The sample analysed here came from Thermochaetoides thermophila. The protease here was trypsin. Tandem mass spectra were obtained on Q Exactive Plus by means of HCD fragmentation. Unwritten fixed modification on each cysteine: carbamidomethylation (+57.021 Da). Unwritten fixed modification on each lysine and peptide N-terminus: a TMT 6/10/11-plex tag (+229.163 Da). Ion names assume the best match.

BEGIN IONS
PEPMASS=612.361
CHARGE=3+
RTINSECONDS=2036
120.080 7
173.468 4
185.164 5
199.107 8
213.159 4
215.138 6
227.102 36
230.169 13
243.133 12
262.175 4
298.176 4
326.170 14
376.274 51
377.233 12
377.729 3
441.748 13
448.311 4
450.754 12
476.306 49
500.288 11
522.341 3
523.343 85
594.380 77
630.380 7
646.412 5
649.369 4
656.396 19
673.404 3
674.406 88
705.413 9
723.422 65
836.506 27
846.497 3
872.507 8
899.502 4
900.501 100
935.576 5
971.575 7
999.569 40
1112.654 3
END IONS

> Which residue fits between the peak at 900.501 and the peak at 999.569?
Taking the difference yields 99.068, in agreement with valine (V), residue mass 99.068.

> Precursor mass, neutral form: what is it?
1834.061 Da, found by subtracting 1.00728 from the m/z and multiplying the difference by 3.

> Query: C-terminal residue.
Lysine (K).

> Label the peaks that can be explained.
y(1) (376.274); y(2) (523.343); y(2)++ (262.175); y(3) (594.380); y(4) (723.422); y(5) (836.506); y(6) (935.576); b(2) (476.306); b(4) (674.406); b(6) (900.501); b(7) (999.569); b(8) (1112.654); y(4)-H2O (705.413); b(4)-H2O (656.396); a(2) (448.311); a(4) (646.412); a(6) (872.507); a(7) (971.575); internal-VL-CO (185.164); internal-PT (199.107); internal-VL (213.159); internal-LE-CO (215.138); internal-PE (227.102); internal-LE (243.133); internal-VPT (298.176); internal-PEV (326.170); Imm-F (120.080); cleaved tag (230.169)

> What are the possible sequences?
FVPTPEVLEAFK, confident

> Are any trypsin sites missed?
No missed sites.

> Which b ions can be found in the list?
b2, b4, b6, b7 and b8.

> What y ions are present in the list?
y1, y2, y3, y4, y5 and y6.

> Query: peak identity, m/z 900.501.
That peak, m/z 900.501, is b(6): the first 6 residues (FVPTPE), charge 1+.